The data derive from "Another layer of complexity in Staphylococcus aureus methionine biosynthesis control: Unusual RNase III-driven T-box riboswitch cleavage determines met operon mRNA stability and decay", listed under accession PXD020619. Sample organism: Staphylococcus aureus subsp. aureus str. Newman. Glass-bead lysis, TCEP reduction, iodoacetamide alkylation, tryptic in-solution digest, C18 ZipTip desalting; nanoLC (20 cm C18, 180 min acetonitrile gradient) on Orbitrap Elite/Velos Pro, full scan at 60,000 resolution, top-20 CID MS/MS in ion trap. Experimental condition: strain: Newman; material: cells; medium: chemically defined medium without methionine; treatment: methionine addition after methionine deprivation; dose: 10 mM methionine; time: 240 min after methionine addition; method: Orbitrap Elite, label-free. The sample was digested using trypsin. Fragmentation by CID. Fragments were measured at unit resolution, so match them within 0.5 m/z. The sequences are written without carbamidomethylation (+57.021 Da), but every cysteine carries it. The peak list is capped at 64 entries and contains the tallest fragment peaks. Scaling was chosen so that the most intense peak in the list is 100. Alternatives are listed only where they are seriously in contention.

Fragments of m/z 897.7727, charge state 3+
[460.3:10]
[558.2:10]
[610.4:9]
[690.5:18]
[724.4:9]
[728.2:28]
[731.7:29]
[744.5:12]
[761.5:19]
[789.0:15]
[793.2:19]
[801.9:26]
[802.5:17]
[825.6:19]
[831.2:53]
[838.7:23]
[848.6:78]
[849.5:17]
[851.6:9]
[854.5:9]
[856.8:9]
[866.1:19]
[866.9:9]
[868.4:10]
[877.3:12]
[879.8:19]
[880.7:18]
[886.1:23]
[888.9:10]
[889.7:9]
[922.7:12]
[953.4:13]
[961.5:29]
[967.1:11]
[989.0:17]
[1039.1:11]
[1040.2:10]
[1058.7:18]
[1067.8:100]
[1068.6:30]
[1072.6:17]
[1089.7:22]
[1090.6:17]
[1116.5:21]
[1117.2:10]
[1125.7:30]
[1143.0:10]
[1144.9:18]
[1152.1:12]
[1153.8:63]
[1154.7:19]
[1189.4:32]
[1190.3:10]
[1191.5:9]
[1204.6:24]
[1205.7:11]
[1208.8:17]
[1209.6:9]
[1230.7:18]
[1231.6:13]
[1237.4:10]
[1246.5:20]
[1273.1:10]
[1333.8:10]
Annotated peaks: y4 460.3, b6 558.2, y6 690.5, y13(2+) 731.7, b15(2+) or y7-NH3 744.5, y7 761.5, y14(2+) 789.0, b16(2+) 801.9, y24(3+) 831.2, y15(2+) 838.7, y8 848.6, y8 M+1 849.5, b17(2+) 866.1, b18(2+) 922.7, y17(2+) 953.4, y9 961.5, y19(2+) 1039.1, y20(2+) 1067.8, y10 1089.7, y10 M+1 1090.6, b23(2+) 1152.1, y22(2+) 1153.8, y23(2+) 1189.4, y11 1204.6, y11 M+1 1205.7, b24(2+) 1208.8, b13 1230.7, b13 M+1 1231.6, y24(2+) 1246.5, b25(2+) 1273.1, y12 1333.8
Candidate peptides:
1) AENAGDGTATKVDKEDQISATEAIEK, 0.99
Mods: none; Chemical formula: C110H183N31O47; Theoretical neutral mass: 2690.2883 Da; Mass error: +3.0 ppm; Intensity explained: 61%; Cleavages seen: 20 of 25; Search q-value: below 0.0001; Source protein: Uncharacterized protein SAV0385 (SAV0385, P60854); Position in protein: 209-234; Order taken from the database: A1-E2, G5-D6, T8-A9, T10-K11, T21-E22